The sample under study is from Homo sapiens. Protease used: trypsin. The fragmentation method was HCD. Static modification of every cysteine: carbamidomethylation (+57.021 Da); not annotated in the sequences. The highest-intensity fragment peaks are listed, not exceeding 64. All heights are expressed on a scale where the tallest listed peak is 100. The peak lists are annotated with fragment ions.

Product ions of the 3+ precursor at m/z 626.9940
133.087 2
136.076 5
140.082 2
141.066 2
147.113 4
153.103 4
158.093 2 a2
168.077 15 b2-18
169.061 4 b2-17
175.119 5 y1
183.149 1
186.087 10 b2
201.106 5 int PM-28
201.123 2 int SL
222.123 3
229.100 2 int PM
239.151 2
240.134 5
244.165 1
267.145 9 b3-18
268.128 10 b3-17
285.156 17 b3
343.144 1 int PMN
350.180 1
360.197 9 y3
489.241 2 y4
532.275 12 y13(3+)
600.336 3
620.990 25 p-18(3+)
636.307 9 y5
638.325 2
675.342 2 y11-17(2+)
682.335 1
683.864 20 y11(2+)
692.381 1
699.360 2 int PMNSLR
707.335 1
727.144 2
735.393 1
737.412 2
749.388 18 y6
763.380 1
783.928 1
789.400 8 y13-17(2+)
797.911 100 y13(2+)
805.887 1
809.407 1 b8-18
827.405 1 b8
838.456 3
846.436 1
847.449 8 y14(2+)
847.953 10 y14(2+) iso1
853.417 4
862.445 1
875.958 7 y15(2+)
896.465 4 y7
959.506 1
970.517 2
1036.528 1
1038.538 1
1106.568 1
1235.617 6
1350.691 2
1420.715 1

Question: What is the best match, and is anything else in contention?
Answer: QGVPMNSLRFLFEGQR
Confidence in the match: 0.99
Could also be: none